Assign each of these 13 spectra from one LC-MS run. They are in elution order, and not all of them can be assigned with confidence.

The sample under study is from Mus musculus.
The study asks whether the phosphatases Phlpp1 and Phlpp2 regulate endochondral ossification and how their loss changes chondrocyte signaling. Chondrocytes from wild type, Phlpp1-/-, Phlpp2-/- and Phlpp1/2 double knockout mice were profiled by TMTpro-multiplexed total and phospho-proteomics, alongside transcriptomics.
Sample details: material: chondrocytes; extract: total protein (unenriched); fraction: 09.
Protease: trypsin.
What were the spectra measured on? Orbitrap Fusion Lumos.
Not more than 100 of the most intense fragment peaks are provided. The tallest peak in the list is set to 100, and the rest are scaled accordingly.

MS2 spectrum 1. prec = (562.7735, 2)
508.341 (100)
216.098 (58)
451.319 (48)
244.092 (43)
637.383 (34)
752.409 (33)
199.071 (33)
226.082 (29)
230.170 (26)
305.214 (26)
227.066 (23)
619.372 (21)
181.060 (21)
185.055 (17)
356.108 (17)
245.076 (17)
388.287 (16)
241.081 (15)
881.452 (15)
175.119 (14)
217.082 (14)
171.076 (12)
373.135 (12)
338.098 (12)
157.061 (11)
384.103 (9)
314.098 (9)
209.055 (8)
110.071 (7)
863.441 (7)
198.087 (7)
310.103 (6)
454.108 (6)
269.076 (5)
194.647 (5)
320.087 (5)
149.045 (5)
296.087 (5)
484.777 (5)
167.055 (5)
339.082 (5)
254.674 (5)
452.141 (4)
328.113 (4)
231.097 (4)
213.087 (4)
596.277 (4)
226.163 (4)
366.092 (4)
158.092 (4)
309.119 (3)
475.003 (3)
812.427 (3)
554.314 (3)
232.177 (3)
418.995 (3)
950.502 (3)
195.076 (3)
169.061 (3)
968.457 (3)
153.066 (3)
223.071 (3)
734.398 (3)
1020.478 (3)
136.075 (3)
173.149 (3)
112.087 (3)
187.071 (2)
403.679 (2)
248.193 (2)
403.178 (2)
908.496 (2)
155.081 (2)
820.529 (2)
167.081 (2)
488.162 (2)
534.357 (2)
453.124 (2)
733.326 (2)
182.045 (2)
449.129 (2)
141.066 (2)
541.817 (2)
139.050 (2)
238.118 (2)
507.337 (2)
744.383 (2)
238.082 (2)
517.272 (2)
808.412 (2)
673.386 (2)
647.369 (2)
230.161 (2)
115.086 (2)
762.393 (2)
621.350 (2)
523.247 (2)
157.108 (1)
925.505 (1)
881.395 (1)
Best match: NEEDEGK[+304.2071]
Confidence: 98%
Alternatives: none
Modified residues: a TMTpro tag on K7
Monoisotopic mass: 1123.5318 Da
Assigned peaks: int. EG-18 (169.061); int. EG (187.071); a2 (216.098); int. ED-28 (217.082); b2-18 (226.082); b2-17 (227.066); b2 (244.092); int. ED (245.076); whole tag (305.214); b3-17 (356.108); b3 (373.135); y1 (451.319); b4 (488.162); y2 (508.341); y3-18 (619.372); y3 (637.383); y4-18 (734.398); y4 (752.409); y5-18 (863.441); y5 (881.452)

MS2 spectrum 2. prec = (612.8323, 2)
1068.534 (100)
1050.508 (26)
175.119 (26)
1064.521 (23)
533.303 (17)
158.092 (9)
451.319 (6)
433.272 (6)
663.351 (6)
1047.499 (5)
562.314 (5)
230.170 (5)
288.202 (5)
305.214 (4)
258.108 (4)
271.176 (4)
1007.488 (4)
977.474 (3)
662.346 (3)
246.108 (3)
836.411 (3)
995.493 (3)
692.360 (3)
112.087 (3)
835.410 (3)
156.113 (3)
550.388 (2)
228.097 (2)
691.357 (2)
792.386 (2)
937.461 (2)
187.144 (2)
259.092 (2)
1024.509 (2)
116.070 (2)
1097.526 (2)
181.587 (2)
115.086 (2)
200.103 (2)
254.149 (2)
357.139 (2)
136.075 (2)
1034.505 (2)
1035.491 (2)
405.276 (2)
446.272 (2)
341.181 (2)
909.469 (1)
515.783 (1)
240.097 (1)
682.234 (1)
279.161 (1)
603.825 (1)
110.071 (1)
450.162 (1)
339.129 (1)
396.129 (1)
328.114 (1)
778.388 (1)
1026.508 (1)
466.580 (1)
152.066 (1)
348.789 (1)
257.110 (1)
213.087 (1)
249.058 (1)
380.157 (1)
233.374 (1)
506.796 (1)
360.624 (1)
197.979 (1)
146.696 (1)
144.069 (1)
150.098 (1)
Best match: [+304.2071]-QEESGTLR selected as M+1
Confidence: 99%
Alternatives: none
Modified residues: a TMTpro tag on the N-terminus
Monoisotopic mass: 1222.6478 Da
Assigned peaks: Imm-R-17 (112.087); y1-17 (158.092); y1 (175.119); int. SGT-18 (228.097); int. SGT (246.108); y2-17 (271.176); y2 (288.202); whole tag (305.214); a1 (405.276); b1 (433.272); y4 (446.272); y5 (533.303); b2 (562.314); y6 (662.346); y6 iso1 (663.351); b3 (691.357); b3 iso1 (692.360); b4 (778.388); b5 (835.410); b5 iso1 (836.411)

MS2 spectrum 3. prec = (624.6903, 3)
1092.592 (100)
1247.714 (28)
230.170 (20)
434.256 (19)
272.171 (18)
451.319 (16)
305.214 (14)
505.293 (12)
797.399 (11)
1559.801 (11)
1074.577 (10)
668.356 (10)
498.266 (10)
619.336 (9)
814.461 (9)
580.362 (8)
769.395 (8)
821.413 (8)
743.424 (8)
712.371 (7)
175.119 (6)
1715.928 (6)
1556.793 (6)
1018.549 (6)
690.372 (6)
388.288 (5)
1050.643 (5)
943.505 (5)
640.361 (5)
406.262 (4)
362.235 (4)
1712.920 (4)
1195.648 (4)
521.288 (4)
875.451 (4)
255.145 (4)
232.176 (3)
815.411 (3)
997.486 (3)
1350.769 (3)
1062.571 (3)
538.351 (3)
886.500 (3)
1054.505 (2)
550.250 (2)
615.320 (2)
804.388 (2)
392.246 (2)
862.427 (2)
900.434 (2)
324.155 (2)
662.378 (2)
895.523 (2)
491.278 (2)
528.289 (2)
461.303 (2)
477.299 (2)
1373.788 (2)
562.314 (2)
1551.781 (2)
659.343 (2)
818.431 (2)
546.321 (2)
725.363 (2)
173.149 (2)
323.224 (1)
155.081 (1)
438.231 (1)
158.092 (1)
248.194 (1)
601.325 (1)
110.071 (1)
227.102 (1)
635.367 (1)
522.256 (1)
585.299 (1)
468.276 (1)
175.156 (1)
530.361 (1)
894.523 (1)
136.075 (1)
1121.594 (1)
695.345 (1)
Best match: [+304.2071]-SEPK[+304.2071]PPEPEPR selected as M+1
Confidence: 85%
Alternatives: another sequence or form 15%
Modified residues: a TMTpro tag on the N-terminus and a TMTpro tag on K4
Monoisotopic mass: 1870.0446 Da
Assigned peaks: y1-17 (158.092); y1 (175.119); y2-17 (255.145); y2 (272.171); whole tag (305.214); b1 (392.246); y4 (498.266); b2 (521.288); y7-17 (804.388); y7 (821.413); b4 (1050.643); y9 (1350.769); b7 (1373.788)

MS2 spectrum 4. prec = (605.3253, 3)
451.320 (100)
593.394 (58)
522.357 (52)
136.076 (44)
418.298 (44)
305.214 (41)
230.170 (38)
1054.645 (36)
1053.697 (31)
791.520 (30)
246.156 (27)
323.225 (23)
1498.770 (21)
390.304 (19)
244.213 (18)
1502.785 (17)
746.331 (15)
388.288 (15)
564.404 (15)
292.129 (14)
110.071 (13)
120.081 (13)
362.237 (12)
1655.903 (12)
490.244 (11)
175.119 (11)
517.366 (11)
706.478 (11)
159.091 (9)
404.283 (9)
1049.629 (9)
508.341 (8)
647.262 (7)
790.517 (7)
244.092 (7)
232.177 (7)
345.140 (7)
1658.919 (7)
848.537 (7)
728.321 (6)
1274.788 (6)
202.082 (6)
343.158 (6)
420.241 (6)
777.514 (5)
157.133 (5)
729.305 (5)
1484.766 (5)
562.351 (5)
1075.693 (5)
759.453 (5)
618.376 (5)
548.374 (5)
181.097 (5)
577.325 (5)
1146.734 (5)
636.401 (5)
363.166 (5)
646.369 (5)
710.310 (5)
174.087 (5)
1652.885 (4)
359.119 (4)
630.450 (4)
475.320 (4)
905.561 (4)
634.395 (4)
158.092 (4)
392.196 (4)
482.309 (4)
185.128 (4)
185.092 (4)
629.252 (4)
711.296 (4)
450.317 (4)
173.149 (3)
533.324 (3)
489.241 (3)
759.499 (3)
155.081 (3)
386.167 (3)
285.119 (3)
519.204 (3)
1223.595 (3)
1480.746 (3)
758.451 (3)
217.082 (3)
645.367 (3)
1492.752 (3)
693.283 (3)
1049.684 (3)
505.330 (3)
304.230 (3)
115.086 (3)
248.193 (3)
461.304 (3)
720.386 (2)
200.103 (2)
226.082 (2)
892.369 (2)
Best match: NSTTDQVYQAIAAK[+304.2071]
Confidence: 99%
Alternatives: none
Modified residues: a TMTpro tag on K14
Monoisotopic mass: 1812.9542 Da
Assigned peaks: Imm-Y (136.076); a2 (174.087); b2 (202.082); b3-18 (285.119); whole tag (305.214); int. TDQ (345.140); int. YQA (363.166); b4-18 (386.167); y1 (451.320); y2-17 (505.330); b5 (519.204); y2 (522.357); y3 (593.394); b6-18 (629.252); b6 (647.262); y4 (706.478); b7-18 (728.321); b7-17 (729.305); b7 (746.331); y5 (777.514); b8-17 (892.369)

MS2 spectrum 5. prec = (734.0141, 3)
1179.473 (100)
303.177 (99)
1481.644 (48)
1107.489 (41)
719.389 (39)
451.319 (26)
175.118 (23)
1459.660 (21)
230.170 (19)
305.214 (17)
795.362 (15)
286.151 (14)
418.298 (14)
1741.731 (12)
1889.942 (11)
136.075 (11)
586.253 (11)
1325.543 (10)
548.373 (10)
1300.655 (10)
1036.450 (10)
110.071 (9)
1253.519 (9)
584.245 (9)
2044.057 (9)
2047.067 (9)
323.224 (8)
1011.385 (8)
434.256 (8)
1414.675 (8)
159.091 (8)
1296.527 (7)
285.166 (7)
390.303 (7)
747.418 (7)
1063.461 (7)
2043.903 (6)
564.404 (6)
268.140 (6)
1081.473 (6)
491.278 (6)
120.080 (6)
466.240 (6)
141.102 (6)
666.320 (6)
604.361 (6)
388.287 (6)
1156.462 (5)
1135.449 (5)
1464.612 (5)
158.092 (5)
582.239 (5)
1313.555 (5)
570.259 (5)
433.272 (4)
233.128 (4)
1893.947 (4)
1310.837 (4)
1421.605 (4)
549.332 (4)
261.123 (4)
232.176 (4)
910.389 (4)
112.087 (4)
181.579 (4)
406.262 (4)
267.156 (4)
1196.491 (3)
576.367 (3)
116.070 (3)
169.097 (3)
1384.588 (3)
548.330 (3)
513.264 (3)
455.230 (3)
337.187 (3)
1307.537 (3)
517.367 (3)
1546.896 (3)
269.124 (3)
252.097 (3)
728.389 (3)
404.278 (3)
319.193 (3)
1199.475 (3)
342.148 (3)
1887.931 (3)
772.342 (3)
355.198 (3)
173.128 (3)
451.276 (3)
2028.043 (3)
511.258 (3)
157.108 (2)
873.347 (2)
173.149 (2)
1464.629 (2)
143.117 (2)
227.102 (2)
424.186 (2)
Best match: [+304.2071]-EGIDPAPYYWYTDQR with a sodium ion in place of a proton (+21.982 Da); the site is not settled
Confidence: 90%
Alternatives: none
Assigned peaks: Imm-R-17 (112.087); Imm-Y (136.075); y1-18 (157.108); y1-17 (158.092); Imm-W (159.091); y1 (175.118); y2-18 (285.166); y2-17 (286.151); y2 (303.177); whole tag (305.214); a1 (406.262); int. PYY (424.186); b1 (434.256); b2 (491.278); a3 (576.367); b3 (604.361); b4 (719.389); y6-17 (873.347); y8-17 (1199.475); y9-17 (1296.527); y9 (1313.555); y10 (1384.588); y11-17 (1464.612); y11 (1481.644)

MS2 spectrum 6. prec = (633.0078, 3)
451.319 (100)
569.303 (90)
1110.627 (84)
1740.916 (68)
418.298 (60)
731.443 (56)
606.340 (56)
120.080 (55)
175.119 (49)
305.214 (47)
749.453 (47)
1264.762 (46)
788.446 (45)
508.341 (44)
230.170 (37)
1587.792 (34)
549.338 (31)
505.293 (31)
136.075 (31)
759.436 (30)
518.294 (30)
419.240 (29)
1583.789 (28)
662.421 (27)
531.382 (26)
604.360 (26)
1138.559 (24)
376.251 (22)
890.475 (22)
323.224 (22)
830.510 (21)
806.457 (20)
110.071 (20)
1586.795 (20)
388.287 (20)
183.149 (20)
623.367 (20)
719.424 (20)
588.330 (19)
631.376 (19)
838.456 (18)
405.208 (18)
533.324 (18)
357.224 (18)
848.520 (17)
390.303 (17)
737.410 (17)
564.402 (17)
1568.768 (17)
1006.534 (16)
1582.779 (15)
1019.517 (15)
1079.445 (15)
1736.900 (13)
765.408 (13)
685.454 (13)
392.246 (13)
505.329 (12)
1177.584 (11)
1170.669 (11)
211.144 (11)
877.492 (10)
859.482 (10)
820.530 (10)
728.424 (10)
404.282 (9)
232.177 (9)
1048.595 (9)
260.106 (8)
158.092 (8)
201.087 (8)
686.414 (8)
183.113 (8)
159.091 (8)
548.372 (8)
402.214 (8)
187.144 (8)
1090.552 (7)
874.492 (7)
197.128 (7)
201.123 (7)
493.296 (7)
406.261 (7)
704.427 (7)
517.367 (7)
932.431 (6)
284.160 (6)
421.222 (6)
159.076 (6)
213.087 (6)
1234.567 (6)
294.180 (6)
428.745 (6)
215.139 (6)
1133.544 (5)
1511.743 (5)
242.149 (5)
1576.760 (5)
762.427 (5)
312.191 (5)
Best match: [+304.2071]-AETLSAEMQILTER selected as M+1
Confidence: 99%
Alternatives: none
Modified residues: a TMTpro tag on the N-terminus
Monoisotopic mass: 1894.9995 Da
Assigned peaks: y1-17 (158.092); y1 (175.119); whole tag (305.214); b1 (376.251); y3 (405.208); b2 (505.293); y4 (518.294); b3-18 (588.330); b3 (606.340); y5 (631.376); b4 (719.424); y6 (759.436); b5-18 (788.446); b5 (806.457); b6-18 (859.482); b6 (877.492); y7 (890.475); b7 (1006.534); y8 (1019.517); y9 (1090.552); y10 (1177.584)

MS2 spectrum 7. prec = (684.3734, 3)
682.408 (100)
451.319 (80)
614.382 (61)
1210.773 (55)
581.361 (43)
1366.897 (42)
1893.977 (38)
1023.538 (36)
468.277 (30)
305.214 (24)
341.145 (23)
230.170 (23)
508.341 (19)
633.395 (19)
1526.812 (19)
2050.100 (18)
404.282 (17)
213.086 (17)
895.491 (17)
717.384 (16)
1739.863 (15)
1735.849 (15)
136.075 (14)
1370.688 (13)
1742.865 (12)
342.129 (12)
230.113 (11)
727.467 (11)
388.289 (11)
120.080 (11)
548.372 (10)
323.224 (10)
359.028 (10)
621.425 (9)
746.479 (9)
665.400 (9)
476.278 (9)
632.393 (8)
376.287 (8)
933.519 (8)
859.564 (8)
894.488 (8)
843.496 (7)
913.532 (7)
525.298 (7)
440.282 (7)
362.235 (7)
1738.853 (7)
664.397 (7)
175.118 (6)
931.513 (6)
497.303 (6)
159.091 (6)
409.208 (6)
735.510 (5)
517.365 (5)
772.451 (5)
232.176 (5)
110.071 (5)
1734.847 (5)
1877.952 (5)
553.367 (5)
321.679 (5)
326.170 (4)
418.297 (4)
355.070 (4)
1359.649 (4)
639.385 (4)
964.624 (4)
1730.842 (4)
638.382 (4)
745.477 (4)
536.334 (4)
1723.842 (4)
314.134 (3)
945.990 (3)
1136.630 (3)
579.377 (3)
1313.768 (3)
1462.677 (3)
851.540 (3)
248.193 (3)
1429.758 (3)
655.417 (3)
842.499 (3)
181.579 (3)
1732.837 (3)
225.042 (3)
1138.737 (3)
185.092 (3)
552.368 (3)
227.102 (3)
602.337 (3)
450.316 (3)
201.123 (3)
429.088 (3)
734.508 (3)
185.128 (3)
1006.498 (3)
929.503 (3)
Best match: [+304.2071]-GYPPEDIFNLAGK[+304.2071] + a sodium ion in place of a proton (+21.982 Da) (site open)
Confidence: 40%
Alternatives: another sequence or form 60%
Assigned peaks: Imm-F (120.080); Imm-Y (136.075); whole tag (305.214); b1 (362.235); y1 (451.319); a2 (497.303); y2 (508.341); b2 (525.298); y3 (579.377); y8(2+) (602.337); b9 (1359.649); y10 (1429.758); y11 (1526.812)

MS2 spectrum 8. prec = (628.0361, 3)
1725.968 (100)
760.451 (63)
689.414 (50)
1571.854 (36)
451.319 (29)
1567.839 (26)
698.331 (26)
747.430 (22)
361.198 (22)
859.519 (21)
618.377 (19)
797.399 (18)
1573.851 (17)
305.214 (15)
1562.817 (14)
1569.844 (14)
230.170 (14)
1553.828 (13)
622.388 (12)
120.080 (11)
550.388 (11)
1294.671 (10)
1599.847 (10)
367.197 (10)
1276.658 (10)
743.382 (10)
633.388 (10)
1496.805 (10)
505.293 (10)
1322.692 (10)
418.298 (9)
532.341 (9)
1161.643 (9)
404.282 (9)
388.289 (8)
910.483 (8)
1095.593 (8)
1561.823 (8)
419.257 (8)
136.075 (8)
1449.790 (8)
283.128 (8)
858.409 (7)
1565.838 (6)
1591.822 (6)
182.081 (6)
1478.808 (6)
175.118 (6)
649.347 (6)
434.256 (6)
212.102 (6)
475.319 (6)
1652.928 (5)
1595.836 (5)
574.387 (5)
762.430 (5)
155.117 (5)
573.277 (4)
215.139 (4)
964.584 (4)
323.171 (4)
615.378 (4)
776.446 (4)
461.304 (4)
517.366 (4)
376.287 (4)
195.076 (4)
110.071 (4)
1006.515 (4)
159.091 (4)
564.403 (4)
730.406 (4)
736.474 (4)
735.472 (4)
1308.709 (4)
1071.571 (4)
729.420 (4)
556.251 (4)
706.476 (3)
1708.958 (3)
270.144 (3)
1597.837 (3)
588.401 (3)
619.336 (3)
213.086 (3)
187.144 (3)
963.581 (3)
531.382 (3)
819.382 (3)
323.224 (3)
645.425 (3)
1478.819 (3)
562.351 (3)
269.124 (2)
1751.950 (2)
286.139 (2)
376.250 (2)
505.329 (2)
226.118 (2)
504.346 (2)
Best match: no reliable match

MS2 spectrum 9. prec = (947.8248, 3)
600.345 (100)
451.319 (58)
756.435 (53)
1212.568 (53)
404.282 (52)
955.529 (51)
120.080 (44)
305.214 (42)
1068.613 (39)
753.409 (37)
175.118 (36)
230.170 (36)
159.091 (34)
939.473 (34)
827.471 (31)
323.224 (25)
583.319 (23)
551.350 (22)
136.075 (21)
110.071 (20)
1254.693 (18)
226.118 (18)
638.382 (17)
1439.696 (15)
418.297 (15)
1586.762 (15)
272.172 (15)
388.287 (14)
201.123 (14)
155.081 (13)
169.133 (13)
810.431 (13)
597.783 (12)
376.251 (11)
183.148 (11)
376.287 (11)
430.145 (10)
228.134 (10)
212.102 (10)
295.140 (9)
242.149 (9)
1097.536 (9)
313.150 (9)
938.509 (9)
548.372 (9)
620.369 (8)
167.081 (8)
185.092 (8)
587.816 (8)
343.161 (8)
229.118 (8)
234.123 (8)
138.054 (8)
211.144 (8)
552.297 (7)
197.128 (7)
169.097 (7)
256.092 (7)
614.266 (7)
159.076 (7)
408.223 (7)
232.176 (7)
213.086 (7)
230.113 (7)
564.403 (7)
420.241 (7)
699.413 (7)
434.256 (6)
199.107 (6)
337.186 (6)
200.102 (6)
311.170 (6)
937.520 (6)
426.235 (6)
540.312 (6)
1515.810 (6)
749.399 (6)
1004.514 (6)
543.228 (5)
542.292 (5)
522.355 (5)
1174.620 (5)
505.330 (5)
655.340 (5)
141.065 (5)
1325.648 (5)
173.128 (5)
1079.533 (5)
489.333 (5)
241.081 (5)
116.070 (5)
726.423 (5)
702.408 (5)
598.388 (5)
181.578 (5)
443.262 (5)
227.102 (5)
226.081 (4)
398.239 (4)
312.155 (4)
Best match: [+304.2071]-VFSN[+0.9840]GEGTDINFWIQAGVPGASLR selected as M+1
Confidence: 90%
Alternatives: none
Modified residues: a TMTpro tag on the N-terminus and deamidation on N4
Monoisotopic mass: 2839.4465 Da
Assigned peaks: Imm-F (120.080); int. GT-18 (141.065); int. PG (155.081); int. GT (159.076); Imm-W (159.091); int. VP-28 (169.133); int. SL-28 (173.128); y1 (175.118); int. VP (197.128); int. QA (200.102); int. SL (201.123); int. PGA (226.118); int. IN (228.134); int. DI (229.118); int. IQ (242.149); whole tag (305.214); int. GVPG (311.170); int. PGAS (313.150); int. DIN (343.161); a1 (376.287); b1 (404.282); int. PGASL (426.235); b2 (551.350); y6-17 (583.319); y6 (600.345); b3-18 (620.369); b3 (638.382); y7 (699.413); y14-18(2+) (749.399); b4 (753.409); y8 (756.435); b5 (810.431); y9 (827.471); y10-18 (937.520); y10-17 (938.509); b6 (939.473); y10 (955.529); y11 (1068.613); b8-18 (1079.533); b8 (1097.536); b9 (1212.568); y12 (1254.693); b10 (1325.648); b11 (1439.696); y14 (1515.810); b12 (1586.762)

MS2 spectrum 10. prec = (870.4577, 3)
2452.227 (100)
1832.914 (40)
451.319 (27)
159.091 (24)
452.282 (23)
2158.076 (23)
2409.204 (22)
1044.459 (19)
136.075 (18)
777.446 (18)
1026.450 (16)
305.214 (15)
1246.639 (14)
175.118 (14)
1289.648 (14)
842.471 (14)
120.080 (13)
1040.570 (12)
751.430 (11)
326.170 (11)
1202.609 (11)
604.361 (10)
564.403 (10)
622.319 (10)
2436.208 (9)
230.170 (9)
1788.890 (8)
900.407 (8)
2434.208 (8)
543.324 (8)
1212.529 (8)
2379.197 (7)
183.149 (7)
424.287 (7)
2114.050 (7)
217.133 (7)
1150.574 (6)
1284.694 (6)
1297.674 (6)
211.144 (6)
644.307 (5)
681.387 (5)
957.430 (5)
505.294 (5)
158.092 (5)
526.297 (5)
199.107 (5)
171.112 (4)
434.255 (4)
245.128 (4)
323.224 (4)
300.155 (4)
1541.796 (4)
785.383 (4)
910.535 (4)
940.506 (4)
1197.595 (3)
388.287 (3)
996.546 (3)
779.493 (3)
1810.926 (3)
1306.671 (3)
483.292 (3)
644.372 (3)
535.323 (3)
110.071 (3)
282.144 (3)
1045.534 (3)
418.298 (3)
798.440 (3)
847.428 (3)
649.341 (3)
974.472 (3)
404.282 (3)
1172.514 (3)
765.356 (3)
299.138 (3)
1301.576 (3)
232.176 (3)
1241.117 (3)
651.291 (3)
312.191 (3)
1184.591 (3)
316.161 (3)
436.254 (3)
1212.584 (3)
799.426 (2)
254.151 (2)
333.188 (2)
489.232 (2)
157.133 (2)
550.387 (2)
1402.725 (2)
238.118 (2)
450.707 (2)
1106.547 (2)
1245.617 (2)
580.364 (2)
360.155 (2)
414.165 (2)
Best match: [+304.2071]-FPLDYYSIPFPTPTTPLTGR, carrying a sodium ion in place of a proton (+21.982 Da) at an undetermined site
Confidence: 90%
Alternatives: none
Assigned peaks: Imm-F (120.080); Imm-Y (136.075); y1-17 (158.092); y1 (175.118); int. TPT-18 (282.144); int. TPT (300.155); whole tag (305.214); int. TPL (312.191); y3-17 (316.161); y3 (333.188); int. LD[+21.9819]Y (414.165); a1 (424.287); b1 (452.282); y5-17 (526.297); y5 (543.324); y6 (644.372); b4 (799.426); y8 (842.471); y17(2+) (974.472); y10 (1040.570); a7 (1184.591); b7 (1212.584); y12 (1284.694); y16 (1810.926); y19 (2158.076)

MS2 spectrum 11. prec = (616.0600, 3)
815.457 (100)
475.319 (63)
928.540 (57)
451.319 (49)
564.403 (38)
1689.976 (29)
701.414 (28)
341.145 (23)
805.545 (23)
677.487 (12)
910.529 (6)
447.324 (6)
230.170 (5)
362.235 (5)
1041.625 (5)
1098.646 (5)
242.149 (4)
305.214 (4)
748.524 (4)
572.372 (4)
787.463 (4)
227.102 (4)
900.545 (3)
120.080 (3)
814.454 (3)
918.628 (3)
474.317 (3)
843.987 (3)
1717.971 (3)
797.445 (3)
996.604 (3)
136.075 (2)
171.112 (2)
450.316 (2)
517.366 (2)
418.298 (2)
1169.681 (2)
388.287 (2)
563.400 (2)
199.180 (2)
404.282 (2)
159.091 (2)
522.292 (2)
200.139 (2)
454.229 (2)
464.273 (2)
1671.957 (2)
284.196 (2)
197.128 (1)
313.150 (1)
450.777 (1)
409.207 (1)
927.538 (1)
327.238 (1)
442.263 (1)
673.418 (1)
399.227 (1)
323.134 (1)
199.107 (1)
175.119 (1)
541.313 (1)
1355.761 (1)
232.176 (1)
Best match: [+304.2071]-GIPENLIGALLK[+304.2071]
Confidence: 99%
Alternatives: none
Modified residues: a TMTpro tag on the N-terminus and a TMTpro tag on K12
Monoisotopic mass: 1845.1585 Da
Peptide ends: one end was not made by the enzyme
Assigned peaks: int. IG (171.112); int. PE-28 (199.107); int. PE (227.102); int. IGA (242.149); int. LIG (284.196); whole tag (305.214); int. PEN-18 (323.134); int. PEN (341.145); b1 (362.235); a2 (447.324); y1 (451.319); int. IPEN (454.229); b2 (475.319); y2 (564.403); b3 (572.372); a4 (673.418); y3 (677.487); b4 (701.414); y4 (748.524); a5 (787.463); b5-18 (797.445); y5 (805.545); b5 (815.457); a6 (900.545); b6-18 (910.529); y6 (918.628); b6 (928.540); b7 (1041.625); b8 (1098.646); b9 (1169.681)

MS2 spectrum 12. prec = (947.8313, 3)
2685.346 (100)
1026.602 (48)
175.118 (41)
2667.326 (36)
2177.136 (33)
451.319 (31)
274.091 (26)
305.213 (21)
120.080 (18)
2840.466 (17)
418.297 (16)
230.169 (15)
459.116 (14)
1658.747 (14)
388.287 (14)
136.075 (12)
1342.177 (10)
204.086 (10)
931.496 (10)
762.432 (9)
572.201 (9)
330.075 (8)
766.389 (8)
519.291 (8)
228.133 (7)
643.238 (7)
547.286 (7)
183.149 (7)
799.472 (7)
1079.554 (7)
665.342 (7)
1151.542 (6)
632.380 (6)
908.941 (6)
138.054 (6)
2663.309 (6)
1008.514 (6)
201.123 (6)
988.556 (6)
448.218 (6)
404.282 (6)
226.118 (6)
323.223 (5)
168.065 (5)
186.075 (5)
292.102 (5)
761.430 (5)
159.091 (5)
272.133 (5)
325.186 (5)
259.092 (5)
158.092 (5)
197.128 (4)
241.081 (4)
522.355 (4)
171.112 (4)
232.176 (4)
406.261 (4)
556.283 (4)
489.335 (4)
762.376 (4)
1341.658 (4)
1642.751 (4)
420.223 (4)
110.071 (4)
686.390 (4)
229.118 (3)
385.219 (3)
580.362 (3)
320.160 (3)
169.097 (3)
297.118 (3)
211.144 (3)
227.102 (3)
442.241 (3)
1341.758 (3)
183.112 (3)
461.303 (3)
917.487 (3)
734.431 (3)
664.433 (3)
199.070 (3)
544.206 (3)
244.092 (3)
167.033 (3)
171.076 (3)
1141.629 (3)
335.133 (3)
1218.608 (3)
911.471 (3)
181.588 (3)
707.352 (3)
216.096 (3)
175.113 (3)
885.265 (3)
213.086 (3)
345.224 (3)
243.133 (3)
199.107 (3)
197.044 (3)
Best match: [+304.2071]-TSGDTLELVEESLDLNLLNNAVR, carrying a sodium ion in place of a proton (+21.982 Da) at an undetermined site
Confidence: 90%
Alternatives: none
Assigned peaks: y1-17 (158.092); y1 (175.118); whole tag (305.213); y3 (345.224); b1 (406.261); y4-17 (442.241); y5-17 (556.283); b4 (665.342); y6 (686.390); b5 (766.389); y7 (799.472); y16(2+) (917.487); b7 (1008.514); y9 (1026.602); y10 (1141.629); y22(2+) (1218.608); y12 (1341.758); y19 (2177.136); b22 (2667.326)

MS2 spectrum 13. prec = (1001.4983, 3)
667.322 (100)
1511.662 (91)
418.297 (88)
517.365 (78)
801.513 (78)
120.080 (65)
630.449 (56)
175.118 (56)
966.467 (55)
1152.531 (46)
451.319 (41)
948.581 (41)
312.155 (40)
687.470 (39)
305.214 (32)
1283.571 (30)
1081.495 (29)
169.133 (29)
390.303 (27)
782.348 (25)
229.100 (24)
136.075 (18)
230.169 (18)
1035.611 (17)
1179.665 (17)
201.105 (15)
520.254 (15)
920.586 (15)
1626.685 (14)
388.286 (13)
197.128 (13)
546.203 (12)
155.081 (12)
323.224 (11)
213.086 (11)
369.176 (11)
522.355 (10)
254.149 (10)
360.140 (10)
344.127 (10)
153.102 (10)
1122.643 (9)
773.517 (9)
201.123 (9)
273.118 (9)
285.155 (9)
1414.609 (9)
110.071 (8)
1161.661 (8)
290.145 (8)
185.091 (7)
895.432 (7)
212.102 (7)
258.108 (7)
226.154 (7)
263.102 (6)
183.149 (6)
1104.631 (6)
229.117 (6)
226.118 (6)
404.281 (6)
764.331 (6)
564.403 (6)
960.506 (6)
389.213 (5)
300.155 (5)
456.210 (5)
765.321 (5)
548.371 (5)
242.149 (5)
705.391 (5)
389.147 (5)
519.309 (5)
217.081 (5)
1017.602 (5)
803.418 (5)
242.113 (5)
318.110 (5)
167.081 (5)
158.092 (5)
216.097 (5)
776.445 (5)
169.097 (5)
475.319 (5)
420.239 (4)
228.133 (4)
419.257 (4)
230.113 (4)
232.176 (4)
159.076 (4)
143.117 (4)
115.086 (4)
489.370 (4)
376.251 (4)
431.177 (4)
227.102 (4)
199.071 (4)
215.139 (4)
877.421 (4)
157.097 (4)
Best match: [+304.2071]-IVLGNFSSGPVDPMMADAIDFMVDR selected as M+1
Confidence: 99%
Alternatives: none
Modified residues: a TMTpro tag on the N-terminus
Monoisotopic mass: 3000.4720 Da
Assigned peaks: Imm-F (120.080); int. GP (155.081); y1-17 (158.092); int. PV-28 (169.133); y1 (175.118); int. DP-28 (185.091); int. PV (197.128); int. PM-28 (201.105); int. ID-28 (201.123); int. DP (213.086); int. PM (229.100); int. ID (229.117); int. SGP (242.113); int. GPV (254.149); int. ADA (258.108); int. DF (263.102); y2-17 (273.118); int. LGN (285.155); y2 (290.145); int. DAI (300.155); whole tag (305.214); int. PVD (312.155); int. MAD (318.110); int. DPM (344.127); int. PMM (360.140); int. GPVD (369.176); int. MADA (389.147); y3 (389.213); a1 (390.303); b1 (418.297); int. PMMA (431.177); a2 (489.370); b2 (517.365); y4 (520.254); int. PMMAD (546.203); b3 (630.449); y5 (667.322); b4 (687.470); y6-18 (764.331); y6-17 (765.321); a5 (773.517); y6 (782.348); b5 (801.513); y7-18 (877.421); y7 (895.432); a6 (920.586); b6 (948.581); y8 (966.467); b7-18 (1017.602); b7 (1035.611); y9 (1081.495); b8-18 (1104.631); b8 (1122.643); y10 (1152.531); b9-18 (1161.661); b9 (1179.665); y11 (1283.571); y12 (1414.609); y13 (1511.662); y14 (1626.685)